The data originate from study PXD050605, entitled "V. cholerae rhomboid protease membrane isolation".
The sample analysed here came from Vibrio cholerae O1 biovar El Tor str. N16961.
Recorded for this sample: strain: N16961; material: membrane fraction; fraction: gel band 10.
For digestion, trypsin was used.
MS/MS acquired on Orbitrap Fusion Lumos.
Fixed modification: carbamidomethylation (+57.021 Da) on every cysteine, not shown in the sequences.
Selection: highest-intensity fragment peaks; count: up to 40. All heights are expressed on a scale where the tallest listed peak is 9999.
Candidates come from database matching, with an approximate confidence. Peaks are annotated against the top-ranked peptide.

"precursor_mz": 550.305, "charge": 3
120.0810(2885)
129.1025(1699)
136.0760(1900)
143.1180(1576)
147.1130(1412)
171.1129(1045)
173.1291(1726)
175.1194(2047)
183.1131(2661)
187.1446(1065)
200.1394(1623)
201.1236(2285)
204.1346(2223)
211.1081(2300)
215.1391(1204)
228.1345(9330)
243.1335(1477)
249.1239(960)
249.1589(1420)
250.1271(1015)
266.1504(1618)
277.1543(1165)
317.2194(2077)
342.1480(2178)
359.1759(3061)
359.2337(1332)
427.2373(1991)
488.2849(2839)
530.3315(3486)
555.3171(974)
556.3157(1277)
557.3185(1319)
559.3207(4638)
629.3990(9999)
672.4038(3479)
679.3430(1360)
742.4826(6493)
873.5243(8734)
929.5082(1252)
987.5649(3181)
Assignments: 175.1194 = y1 | 488.2849 = y4 | 559.3207 = y5 | 672.4038 = y6 | 201.1236 = b2 | 929.5082 = y9-CH4SO | 183.1131 = b2-H2O | 173.1291 = a2
Plausible peptides: {"VTQLTLSSM[Oxidation]LAEAIR": 0.90}
Mods: oxidation on M9; Elemental formula: C70H125N19O24S; Bond coverage: 5 of 14; From protein: Ribose-phosphate pyrophosphokinase (prs, Q9KQ22); Order not fixed by the main ion series: V1-T2, Q3-M9, E12-I14